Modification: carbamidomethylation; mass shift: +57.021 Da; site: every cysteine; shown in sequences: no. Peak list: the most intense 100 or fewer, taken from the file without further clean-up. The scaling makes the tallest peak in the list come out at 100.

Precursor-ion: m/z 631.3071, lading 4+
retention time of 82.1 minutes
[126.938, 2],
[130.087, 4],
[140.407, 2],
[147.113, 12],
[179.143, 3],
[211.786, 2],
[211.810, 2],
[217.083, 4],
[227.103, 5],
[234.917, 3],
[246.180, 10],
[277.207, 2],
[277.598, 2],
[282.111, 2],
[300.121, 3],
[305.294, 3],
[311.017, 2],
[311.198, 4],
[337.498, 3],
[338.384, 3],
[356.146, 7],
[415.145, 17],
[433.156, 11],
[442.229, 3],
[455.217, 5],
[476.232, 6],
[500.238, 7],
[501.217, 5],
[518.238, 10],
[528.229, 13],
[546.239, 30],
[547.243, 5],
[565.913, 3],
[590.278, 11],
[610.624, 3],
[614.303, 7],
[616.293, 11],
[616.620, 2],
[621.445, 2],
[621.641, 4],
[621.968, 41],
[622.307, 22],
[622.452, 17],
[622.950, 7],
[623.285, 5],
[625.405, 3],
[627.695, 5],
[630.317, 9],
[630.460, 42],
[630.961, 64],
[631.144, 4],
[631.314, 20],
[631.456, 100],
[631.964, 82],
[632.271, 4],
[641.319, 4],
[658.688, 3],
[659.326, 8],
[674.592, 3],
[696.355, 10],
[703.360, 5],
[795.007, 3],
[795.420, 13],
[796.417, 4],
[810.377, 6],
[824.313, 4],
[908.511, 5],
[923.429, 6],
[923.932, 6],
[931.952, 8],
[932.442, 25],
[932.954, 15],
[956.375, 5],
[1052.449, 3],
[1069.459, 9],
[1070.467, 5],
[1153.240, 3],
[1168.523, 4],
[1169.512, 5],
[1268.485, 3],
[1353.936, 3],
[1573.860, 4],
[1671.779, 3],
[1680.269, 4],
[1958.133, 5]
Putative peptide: ESTDILPEEVQLVLNDLNDDVK and an aluminium ion in place of three protons (+23.958 Da), position not fixed by the fragments
Posterior probability: 0.90
Protein's organism: Schizosaccharomyces pombe
Matched peaks:
- 130.09: y1-NH3
- 147.11: y1
- 217.08: b2
- 227.10: int PE
- 246.18: y2
- 300.12: b3-H2O
- 356.15: int PEE
- 415.15: b4-H2O
- 433.16: b4
- 476.23: y4
- 528.23: b5-H2O
- 546.24: b5
- 547.24: b5+i
- 590.28: y5
- 641.32: y11^2
- 659.33: b6
- 696.36: y12-H2O^2
- 703.36: y6
- 923.43: y16-H2O^2
- 923.93: y16-H2O^2+i
- 932.44: y16^2
- 956.38: y8
- 1052.45: y9-NH3
- 1069.46: y9
- 1070.47: y9+i
- 1168.52: y10

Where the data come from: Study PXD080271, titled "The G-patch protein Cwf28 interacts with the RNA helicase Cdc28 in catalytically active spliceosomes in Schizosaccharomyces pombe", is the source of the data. Species sampled: Schizosaccharomyces pombe. The sample: strain: h- cwf28-TAP::KanMX4; genotype: Cwf28 C-terminally TAP-tagged; material: tandem affinity purification eluate from cells; treatment: bait: Cwf28-TAP; medium: YE + 5S, 32 °C; extract: tandem affinity purification, tryptic digest. Digestion: trypsin. The instrument in this experiment was LTQ Orbitrap Elite; ions were fragmented by HCD.